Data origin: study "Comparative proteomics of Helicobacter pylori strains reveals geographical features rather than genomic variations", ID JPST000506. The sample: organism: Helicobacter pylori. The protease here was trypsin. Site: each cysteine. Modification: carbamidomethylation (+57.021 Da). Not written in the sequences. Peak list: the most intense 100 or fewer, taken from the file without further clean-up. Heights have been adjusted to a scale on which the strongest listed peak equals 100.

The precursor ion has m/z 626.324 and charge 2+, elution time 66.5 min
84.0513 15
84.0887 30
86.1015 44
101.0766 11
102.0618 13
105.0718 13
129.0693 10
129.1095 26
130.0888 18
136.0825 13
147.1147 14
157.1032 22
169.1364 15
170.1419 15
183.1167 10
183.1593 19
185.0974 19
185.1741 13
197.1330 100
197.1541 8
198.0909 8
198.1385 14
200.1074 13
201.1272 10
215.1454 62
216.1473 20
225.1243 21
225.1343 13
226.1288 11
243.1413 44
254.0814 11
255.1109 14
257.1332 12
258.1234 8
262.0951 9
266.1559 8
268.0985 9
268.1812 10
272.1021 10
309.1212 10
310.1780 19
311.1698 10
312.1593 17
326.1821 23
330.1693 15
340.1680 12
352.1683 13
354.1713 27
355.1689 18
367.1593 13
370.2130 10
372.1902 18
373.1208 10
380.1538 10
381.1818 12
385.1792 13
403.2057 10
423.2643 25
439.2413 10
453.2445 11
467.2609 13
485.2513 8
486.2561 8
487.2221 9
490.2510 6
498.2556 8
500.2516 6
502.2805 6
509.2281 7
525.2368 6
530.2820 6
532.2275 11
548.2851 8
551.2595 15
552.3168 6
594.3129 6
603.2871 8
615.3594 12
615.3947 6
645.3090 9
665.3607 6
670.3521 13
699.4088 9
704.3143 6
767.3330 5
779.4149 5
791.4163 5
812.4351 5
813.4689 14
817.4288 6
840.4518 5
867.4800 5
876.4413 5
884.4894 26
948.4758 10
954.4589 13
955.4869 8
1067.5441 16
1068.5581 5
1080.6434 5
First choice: SPLDSSLELYK
ID confidence: probable, 90%
Modifications: none; Matched intensity: 12%; Precursor neutral mass: 1250.633 Da
What each peak is: 130.0888 (y1-NH3) | 147.1147 (y1) | 157.1032 (a2) | 185.0974 (b2) | 310.1780 (y2) | 423.2643 (y3) | 500.2516 (b5) | 552.3168 (y4) | 665.3607 (y5) | 954.4589 (y8) | 1067.5441 (y9) | 1068.5581 (y9 isotope)